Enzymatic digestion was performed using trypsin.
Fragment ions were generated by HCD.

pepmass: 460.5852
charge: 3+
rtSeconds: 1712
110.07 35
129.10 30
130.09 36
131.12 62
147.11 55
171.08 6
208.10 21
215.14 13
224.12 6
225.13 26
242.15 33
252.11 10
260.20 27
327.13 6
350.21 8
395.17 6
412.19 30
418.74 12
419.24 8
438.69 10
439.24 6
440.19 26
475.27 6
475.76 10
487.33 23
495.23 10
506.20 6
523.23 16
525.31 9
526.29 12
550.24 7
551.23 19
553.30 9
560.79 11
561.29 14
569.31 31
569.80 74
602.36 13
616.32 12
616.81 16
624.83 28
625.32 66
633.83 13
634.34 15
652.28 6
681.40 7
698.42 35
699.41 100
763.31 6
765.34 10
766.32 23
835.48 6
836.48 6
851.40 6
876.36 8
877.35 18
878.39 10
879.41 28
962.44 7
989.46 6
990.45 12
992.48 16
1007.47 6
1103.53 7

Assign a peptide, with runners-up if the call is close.
LQSTNHPN(+0.98)NLLK (confidence 0.95)

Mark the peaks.
- 699.41: y6
- 569.80: y10^2
- 625.32: y11-NH3^2
- 147.11: y1
- 130.09: y1-NH3
- 110.07: immonium H
- 242.15: b2
- 129.10: y1-H2O
- 624.83: y11-H2O^2
- 260.20: y2
- 440.19: internal-STNH
- 225.13: b2-NH3
- 487.33: y4
- 634.34: y11^2 isotope
- 561.29: y10-NH3^2
- 602.36: y5
- 633.83: y11^2
- 526.29: y9^2
- 990.45: b9-NH3
- 418.74: y7^2
- 560.79: y10-H2O^2
- 252.11: internal-NH
- 475.76: y8^2
- 495.23: b9-H2O^2
- 553.30: internal-PN(+0.98)NLL
- 350.21: y6^2
- 1103.53: b10-NH3
- 224.12: internal-NH-CO
- 836.48: y7
- 327.13: internal-PN(+0.98)N
- 1007.47: b9
- 989.46: b9-H2O

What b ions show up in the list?
b2 and b9.